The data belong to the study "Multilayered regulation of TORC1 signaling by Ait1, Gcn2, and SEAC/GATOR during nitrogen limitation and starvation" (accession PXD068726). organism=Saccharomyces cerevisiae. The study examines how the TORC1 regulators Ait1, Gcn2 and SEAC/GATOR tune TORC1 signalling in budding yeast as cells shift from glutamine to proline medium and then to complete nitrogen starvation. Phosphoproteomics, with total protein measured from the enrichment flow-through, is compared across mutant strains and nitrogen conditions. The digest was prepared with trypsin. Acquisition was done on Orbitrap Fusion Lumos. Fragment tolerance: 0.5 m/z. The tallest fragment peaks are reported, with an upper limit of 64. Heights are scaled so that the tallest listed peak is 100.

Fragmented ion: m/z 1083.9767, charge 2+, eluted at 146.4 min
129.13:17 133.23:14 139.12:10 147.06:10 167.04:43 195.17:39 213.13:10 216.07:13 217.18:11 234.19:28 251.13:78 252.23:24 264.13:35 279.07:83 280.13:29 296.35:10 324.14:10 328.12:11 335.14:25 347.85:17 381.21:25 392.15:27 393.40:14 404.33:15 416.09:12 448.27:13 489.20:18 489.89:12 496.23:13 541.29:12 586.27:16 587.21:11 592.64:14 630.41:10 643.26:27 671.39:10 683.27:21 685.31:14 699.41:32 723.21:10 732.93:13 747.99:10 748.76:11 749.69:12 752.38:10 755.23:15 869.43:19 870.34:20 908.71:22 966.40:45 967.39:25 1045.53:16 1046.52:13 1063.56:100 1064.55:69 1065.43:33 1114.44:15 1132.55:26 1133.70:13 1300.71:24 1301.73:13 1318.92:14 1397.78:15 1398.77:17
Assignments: 129.13 (y1-H2O), 147.06 (y1), 216.07 (y2-H2O), 234.19 (y2), 251.13 (a2), 279.07 (b2), 381.21 (y3), 392.15 (b3), 496.23 (y4), 643.26 (y5), 671.39 (b6-H3PO4), 699.41 (y13-H3PO4++), 869.43 (y7), 966.40 (y8), 967.39 (y8 iso1), 1063.56 (y9), 1064.55 (y9 iso1), 1132.55 (y10-H3PO4), 1133.70 (y10-H3PO4 iso1)
Top hit: MFLIS[Phospho]PPAS[Phospho]PPPEFDFSK [99%]
Calculated monoisotopic mass: 2165.9186 Da
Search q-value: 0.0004
Order not fixed by the main ion series: M1-F2, I4-S9, P12-E13